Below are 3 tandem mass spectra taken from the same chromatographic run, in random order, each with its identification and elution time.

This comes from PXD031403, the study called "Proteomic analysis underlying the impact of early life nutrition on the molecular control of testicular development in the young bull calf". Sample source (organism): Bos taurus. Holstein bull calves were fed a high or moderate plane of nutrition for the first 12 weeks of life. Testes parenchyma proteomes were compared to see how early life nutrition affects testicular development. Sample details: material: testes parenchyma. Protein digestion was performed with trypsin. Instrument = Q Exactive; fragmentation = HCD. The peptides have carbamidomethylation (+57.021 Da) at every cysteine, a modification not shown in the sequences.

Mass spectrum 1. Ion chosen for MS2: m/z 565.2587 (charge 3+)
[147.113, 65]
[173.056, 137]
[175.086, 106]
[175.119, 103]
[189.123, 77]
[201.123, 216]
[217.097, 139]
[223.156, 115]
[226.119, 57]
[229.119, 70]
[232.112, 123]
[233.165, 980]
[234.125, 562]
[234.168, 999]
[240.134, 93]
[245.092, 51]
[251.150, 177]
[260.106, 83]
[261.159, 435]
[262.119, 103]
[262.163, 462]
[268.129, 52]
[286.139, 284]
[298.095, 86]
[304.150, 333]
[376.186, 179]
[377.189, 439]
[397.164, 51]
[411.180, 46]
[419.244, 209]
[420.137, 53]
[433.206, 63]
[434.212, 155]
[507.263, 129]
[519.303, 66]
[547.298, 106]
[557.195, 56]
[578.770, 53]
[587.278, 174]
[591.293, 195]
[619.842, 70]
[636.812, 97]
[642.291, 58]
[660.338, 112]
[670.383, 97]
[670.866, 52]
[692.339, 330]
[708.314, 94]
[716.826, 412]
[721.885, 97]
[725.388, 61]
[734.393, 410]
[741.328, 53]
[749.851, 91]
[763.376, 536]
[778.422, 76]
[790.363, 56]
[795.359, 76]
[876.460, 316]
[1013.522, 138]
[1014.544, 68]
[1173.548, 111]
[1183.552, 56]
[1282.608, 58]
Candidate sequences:
#1 NFCVCHLATGDMLR [very strong]
Peaks accounted for:
175.119 y1+
234.125 a2+
245.092 b2-NH3+
262.119 b2+
397.164 internal-VCH
411.180 internal-CHL
419.244 y3+
420.137 internal-CVC
507.263 y9++
557.195 internal-CVCH
578.770 y10-NH3++
587.278 y10++
591.293 y5+
636.812 y11++
692.339 y6+
708.314 y12-NH3++
716.826 y12++
763.376 y7+
790.363 y13++
876.460 y8+
1013.522 y9+
1173.548 y10+
tR = 69.5 min

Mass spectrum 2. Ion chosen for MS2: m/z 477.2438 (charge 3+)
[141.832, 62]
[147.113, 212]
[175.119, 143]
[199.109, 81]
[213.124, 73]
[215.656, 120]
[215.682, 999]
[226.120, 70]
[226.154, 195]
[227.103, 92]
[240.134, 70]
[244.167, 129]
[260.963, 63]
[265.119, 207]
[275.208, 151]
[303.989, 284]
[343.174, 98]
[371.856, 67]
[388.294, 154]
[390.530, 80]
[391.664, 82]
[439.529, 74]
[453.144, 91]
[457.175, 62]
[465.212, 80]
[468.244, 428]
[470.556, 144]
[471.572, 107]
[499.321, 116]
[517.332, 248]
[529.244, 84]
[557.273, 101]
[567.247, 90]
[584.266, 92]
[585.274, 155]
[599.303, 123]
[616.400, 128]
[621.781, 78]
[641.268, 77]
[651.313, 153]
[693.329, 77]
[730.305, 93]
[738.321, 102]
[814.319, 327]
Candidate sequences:
#1 KPENDDDVEIKK [very strong]
Peaks accounted for:
147.113 y1+
226.120 b4-H2O++
226.154 b2+
275.208 y2+
388.294 y3+
471.572 prec-NH3+++
499.321 y4-H2O+
517.332 y4+
584.266 b5+
616.400 y5+
651.313 y11++
814.319 b7+
tR = 18.5 min

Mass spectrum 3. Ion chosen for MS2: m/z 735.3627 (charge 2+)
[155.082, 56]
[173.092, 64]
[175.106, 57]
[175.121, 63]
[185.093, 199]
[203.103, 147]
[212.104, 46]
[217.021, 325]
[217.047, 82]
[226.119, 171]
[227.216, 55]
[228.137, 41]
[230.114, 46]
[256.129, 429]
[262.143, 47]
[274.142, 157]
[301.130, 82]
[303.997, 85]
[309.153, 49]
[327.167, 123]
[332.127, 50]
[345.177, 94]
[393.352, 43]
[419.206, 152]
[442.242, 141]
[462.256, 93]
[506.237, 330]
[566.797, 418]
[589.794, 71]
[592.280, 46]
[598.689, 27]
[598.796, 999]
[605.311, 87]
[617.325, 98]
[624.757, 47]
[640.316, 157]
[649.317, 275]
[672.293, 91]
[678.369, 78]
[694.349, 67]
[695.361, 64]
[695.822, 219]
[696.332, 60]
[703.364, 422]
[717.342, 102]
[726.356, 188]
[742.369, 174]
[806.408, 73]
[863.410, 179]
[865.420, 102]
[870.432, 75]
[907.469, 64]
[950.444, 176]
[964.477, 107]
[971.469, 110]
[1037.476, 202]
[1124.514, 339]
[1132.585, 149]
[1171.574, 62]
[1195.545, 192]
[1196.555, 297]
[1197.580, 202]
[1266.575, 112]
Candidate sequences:
#1 ATTPQTQHVSPM(ox)R [very strong]
Peaks accounted for:
155.082 b2-H2O+
173.092 b2+
175.121 y1+
256.129 b3-H2O+
274.142 b3+
327.167 internal-TPQ
332.127 internal-SPM(ox)
419.206 y3+
442.242 y4-CH4SO+
506.237 y4+
566.797 y10-CH4SO++
589.794 y10-H2O++
598.796 y10++
605.311 y5+
617.325 y11-CH4SO++
640.316 y11-H2O++
649.317 y11++
678.369 y6-CH4SO+
703.364 prec-CH4SO++
726.356 prec-H2O++
742.369 y6+
865.420 b8+
870.432 y7+
964.477 b9+
971.469 y8+
1132.585 y10-CH4SO+
Probably mixed in: TTAASSSGSEQSLDK [z=2] - b2+ 203.103, b4+ 345.177, y4+ 462.256, y8+ 863.410, y9+ 950.444, y10+ 1037.476, y11+ 1124.514, y12+ 1195.545, y13+ 1266.575
tR = 18.4 min